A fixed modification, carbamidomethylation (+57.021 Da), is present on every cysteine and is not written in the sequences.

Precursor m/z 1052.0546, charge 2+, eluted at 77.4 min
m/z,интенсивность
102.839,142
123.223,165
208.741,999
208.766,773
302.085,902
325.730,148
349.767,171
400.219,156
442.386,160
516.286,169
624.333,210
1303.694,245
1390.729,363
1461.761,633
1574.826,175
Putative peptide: LGQETIASSTGTGTALVNLNR 0.90
Modified residues: none | Formula: C87H151N27O33 | Calculated mass: 2102.0968 Da | Precursor error: -1.0 ppm | Explained intensity: 33% | Bonds covered: 5 of 20 | From protein: histidine kinase (BSQ49_11680, A0A3Q8CL09) | Position in protein: 522-542 | Organism: Liquorilactobacillus hordei | Neutral mass: 2102.095 Da | Stretches of unproven order: L1-T5, S9-V17, N18-R21
Fragment assignments: y15 at 1461.761 | y14 at 1390.729 | y13 at 1303.694 | b6-H2O at 624.333 | y16 at 1574.826 | y4 at 516.286

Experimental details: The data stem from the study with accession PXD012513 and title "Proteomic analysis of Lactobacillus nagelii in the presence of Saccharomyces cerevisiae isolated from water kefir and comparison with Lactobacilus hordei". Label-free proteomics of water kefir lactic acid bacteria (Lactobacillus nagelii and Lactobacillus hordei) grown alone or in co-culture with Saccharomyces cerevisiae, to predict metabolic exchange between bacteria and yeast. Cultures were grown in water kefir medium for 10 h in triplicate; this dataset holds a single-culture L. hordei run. Sample details: organism: Liquorilactobacillus hordei; strain: TMW 1.1822; material: whole culture cells; treatment: none (single culture); time: 10 hour; medium: water kefir medium. The digest was prepared with trypsin. Spectra were acquired by HCD fragmentation; the instrument was Q Exactive HF.